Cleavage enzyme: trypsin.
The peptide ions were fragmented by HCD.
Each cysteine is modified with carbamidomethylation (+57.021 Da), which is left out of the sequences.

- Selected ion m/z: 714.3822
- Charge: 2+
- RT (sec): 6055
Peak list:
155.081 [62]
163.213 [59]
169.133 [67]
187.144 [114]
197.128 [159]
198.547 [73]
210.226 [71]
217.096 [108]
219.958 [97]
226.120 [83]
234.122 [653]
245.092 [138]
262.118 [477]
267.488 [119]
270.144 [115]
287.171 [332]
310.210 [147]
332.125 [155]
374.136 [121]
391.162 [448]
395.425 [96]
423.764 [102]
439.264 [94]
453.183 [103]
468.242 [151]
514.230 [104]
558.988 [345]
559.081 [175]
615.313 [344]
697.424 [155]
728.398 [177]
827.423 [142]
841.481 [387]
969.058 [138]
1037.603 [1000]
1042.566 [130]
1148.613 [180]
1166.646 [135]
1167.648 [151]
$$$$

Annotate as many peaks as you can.
ion	m/z
y4+	468.242
y5+ +F	615.313
y6+ +I	728.398
y7+ +I	841.481
y9+ +PV	1037.603
y10+ +Q(+0.98)	1166.646
b2+ +NF	262.118
b3+ +Q(+0.98)	391.162
b2-NH3+	245.092
b3-NH3+	374.136
a2+	234.122
internal PV-CO	169.133
internal PV	197.128
internal PVI	310.210
y10+ isotope	1167.648

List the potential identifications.
NFQ(+0.98)PVIIFSFSK (secure)

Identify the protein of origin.
Exosome RNA helicase MTR4 (MTREX, P42285), residues 385 to 396.